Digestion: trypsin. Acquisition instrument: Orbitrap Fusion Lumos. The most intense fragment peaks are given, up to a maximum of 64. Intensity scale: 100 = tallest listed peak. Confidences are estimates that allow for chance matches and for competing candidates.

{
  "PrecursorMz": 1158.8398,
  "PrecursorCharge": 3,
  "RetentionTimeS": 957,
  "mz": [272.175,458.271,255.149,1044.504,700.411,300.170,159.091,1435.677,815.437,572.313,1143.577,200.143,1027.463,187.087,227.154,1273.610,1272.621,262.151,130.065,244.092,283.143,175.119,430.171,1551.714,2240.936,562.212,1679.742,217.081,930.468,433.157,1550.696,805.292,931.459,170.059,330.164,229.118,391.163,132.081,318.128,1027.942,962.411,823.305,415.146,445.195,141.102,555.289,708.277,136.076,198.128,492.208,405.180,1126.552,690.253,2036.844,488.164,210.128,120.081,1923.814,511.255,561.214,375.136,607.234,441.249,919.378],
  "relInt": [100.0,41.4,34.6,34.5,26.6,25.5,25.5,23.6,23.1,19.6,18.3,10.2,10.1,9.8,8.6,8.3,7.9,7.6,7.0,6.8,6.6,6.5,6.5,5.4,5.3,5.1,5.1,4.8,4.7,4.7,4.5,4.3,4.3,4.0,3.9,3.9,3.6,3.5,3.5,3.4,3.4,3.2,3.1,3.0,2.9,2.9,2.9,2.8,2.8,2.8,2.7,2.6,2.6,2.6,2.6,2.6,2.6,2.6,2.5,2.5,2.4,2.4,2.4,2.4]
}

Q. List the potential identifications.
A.
- WILDTDTFNEWMNEEDYEVNDDKNPVSR | very strong, 99%

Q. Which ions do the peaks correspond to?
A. 272.175 is a2, 458.271 is y4, 1044.504 is y9, 700.411 is y6, 300.170 is b2, 159.091 is immonium W, 1435.677 is y12, 815.437 is y7, 572.313 is y5, 1143.577 is y10, 1272.621 is y11, 262.151 is y2, 244.092 is int NE, 175.119 is y1, 430.171 is int NEW, 1679.742 is y14, 217.081 is int DT, 930.468 is y8, 433.157 is int DTDT, 1550.696 is y13, 330.164 is int LDT, 229.118 is int LD, 391.163 is int FNE, 318.128 is int WM, 445.195 is int LDTD, 555.289 is y5-17, 136.076 is immonium Y, 492.208 is int TFNE, 1126.552 is y10-17, 2036.844 is y17-17, 488.164 is int NEED, 120.081 is immonium F, 561.214 is int NEWM, 375.136 is int MNE, 441.249 is y4-17

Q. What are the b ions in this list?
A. b2.

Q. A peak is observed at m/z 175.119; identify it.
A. m/z 175.119 is y1: the last residue (R), charge 1+.

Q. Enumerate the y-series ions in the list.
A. y1, y2, y4, y5, y6, y7, y8, y9, y10, y11, y12, y13 and y14.